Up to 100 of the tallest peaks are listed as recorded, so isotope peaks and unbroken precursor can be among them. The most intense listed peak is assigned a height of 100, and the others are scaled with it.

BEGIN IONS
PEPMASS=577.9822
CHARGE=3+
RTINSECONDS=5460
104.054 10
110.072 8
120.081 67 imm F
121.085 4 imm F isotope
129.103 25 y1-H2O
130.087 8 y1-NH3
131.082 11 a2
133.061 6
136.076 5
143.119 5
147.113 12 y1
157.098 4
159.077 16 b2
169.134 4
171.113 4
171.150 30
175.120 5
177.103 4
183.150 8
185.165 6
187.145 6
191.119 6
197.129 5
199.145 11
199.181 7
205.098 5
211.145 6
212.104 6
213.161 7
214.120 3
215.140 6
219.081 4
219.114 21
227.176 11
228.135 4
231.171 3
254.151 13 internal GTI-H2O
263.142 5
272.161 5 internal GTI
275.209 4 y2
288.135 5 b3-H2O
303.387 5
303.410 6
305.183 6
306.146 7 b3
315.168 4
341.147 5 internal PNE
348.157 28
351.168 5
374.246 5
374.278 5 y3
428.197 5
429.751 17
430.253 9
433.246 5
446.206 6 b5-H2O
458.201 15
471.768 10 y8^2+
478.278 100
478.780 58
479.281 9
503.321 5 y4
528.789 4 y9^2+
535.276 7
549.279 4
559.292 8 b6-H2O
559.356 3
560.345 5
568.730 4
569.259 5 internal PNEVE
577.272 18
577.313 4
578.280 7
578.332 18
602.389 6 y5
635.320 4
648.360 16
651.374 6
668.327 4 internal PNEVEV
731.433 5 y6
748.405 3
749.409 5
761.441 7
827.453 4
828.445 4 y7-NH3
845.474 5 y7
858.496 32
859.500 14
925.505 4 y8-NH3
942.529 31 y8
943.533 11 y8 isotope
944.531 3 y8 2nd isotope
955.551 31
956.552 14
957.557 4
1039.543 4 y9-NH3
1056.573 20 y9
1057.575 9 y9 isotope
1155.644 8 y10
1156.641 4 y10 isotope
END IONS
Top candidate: TGFGTIVNPNEVEVKK, very high
Elemental formula: C77H126N20O25 | Calculated monoisotopic mass: 1730.9203 Da | Precursor mass error: +2.6 ppm | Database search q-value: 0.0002 | Measured neutral mass: 1730.925 Da | Specificity: one end was not made by the enzyme | Order not shown by the fragments: T1-G2, G4-I6

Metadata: Sampled organism(s): Drosophila melanogaster. Proteolysis was carried out with trypsin. Peptide fragmentation: HCD.